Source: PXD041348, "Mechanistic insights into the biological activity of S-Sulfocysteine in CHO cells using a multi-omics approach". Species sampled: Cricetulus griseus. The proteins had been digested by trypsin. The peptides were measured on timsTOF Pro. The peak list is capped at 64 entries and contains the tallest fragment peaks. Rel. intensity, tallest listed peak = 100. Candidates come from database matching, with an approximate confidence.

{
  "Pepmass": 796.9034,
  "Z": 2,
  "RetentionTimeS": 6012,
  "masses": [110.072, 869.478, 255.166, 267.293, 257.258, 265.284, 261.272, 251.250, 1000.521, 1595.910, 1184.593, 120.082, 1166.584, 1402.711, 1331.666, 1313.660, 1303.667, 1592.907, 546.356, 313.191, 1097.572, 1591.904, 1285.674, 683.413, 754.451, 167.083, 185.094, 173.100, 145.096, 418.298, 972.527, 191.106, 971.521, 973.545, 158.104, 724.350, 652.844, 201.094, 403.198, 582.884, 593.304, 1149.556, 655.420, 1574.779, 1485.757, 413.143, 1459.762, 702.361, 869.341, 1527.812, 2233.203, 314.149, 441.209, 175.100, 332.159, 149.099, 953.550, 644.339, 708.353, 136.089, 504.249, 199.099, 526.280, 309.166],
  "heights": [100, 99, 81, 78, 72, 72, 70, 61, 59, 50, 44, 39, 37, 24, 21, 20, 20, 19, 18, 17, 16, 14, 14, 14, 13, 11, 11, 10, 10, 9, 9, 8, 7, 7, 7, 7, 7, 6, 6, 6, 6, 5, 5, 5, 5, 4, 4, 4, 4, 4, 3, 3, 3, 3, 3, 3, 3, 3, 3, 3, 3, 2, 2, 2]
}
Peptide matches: {"(+304.21)-IQHADMPSFATA": "near certain, 99%"}
Modified residues: a TMTpro tag on the N-terminus
Mass error: -4.2 ppm
Explained intensity: 43%
Protein: Tubulin tyrosine ligase-like family, member 12 (Ttll12, G3HXU0)
Location: 212-223
Precursor neutral mass: 1591.792 Da
Order taken from the database: T11-A12
Fragment assignments: 110.072 -> Imm-H | 869.478 -> b5 | 1000.521 -> b6 | 1184.593 -> b8 | 120.082 -> Imm-F | 1166.584 -> b8-H2O | 1402.711 -> b10 | 1331.666 -> b9 | 1313.660 -> b9-H2O | 546.356 -> b2 | 1097.572 -> b7 | 683.413 -> b3 | 754.451 -> b4 | 418.298 -> b1 | 972.527 -> a6 | 403.198 -> PSFA internal | 655.420 -> a3 | 1485.757 -> b11-H2O | 314.149 -> PSF-H2O internal | 332.159 -> PSF internal